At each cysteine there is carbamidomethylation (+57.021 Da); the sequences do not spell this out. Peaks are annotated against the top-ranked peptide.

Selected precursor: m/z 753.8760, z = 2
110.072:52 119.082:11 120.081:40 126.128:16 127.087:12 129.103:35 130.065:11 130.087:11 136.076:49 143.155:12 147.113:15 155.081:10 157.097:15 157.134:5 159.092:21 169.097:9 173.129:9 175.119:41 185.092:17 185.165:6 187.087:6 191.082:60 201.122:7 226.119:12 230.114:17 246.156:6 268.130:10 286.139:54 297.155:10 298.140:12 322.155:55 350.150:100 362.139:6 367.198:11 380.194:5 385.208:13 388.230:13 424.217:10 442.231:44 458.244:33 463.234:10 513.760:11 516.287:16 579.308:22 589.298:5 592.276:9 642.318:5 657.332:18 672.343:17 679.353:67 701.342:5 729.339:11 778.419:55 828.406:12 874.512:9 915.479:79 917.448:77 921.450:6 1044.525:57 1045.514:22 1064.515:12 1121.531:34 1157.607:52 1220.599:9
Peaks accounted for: 175.12 y1, 388.23 y4, 516.29 y5, 679.35 y6, 778.42 y7, 915.48 y8, 458.24 y8 2+, 1044.53 y9, 1157.61 y10, 579.31 y10 2+, 672.34 y11 2+, 350.15 b2, 463.23 b3, 592.28 b4, 729.34 b5, 828.41 b6, 513.76 y9-H2O 2+, 322.16 a2, 701.34 a5, 129.10 internal GV-CO, 157.10 internal GV, 380.19 internal LEH, 110.07 imm H, 136.08 imm Y, 159.09 imm W
Rank 1: YWLEHVYQGGVR 99%
PTMs: none | Calculated mass: 1505.7415 Da | Error: -2.7 ppm | Matched intensity: 56% | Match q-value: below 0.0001 | Organism: Myxococcus xanthus | Observed mass: 1505.737 Da | Stretches of unproven order: G9-V11

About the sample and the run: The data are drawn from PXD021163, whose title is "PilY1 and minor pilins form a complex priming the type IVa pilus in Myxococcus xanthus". The sample was prepared from Myxococcus xanthus DK 1622. Recorded for this sample: strain: DK1622 derivative. Proteolysis was carried out with trypsin. These spectra were measured on Q Exactive.